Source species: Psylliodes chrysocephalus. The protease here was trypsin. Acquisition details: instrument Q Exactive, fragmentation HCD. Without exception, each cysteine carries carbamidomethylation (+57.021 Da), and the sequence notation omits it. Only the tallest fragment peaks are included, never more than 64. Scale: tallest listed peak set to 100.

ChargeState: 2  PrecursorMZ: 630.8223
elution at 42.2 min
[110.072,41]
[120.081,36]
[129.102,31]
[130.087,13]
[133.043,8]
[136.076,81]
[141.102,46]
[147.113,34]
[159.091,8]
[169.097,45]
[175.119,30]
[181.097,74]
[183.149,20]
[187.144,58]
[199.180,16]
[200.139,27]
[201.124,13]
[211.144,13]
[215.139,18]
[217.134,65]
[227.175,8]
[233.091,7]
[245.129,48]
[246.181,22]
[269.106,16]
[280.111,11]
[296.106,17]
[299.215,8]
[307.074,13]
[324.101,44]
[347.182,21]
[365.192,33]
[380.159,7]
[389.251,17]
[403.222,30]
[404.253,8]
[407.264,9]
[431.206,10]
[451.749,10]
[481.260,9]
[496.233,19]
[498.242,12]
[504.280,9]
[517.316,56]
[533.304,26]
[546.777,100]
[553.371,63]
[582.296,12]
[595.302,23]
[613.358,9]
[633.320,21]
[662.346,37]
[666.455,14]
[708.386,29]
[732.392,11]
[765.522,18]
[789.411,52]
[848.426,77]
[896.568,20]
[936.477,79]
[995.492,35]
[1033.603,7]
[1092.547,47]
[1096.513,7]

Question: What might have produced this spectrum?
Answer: PAPFWESTAVR
Conf.: 99%
Alternatives: none in contention

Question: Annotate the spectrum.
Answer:
y(1)	175.12
y(5)	533.30
y(6)	662.35
y(7)	848.43
y(8)	995.49
y(9)	1092.55
y(9)²⁺	546.78
y(10)²⁺	582.30
b(2)	169.10
a(2)	141.10
int(PFW)	431.21
F immonium	120.08
W immonium	159.09

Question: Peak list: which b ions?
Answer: b2.